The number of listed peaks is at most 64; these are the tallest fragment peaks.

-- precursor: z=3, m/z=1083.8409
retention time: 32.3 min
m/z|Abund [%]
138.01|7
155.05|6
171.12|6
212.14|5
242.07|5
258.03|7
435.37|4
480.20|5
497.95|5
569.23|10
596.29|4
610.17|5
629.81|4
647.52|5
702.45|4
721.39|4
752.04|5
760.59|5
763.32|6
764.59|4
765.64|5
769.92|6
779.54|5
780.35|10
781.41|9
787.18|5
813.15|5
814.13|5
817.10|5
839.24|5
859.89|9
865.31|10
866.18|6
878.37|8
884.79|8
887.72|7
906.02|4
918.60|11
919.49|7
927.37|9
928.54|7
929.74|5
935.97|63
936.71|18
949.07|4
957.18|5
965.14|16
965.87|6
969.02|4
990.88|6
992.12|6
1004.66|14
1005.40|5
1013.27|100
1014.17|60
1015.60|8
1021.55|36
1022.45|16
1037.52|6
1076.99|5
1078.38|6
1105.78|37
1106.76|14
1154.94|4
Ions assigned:
- y8, 764.59
- y10 +PG, 918.60
- y19(2+), 887.72
- y20(2+) +P, 935.97
- y22(2+) +PG, 1013.27
- y23(2+) +K, 1076.99
- y24(2+) +G, 1105.78
- y28(3+), 865.31
- y20-18(2+) or y20-17(2+), 927.37
- y10 M+1, 919.49
Likeliest peptide: GM(+15.99)PGSPGGPGNDGKPGPPGSQGESGRPGPPGPSGPR
How sure: 85%
Modifications: oxidation on M2
Elemental formula: C134H209N45O48S
Precursor mass error: -0.3 ppm
Share of listed intensity explained: 36%
Backbone bonds with an ion: 8 of 35
From protein: Collagen alpha-1(III) chain (Col3a1, P08121)
Location: 536-571
Organism: Mus musculus
Measured neutral mass: 3248.501 Da
Order not fixed by the main ion series: G1-G8, P9-D12, P15-G16, P18-R26, P27-G28, P29-R36

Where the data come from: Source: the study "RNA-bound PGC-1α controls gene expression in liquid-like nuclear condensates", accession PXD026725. This one is from Mus musculus. The study asks how the C-terminal domain of the transcriptional coactivator PGC-1α binds RNA and assembles protein complexes in muscle cells. Recombinant His-tagged PGC-1α CTD was used to pull down interacting proteins from C2C12 myotube nuclear extracts, with or without RNase treatment, against no-bait controls; TMT proteomics was also performed. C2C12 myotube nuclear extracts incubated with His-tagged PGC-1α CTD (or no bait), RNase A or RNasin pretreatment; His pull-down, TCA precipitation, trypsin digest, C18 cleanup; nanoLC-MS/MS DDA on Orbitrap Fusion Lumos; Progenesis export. Proteolysis: trypsin. The fragment scans are low resolution (about ±0.5 m/z).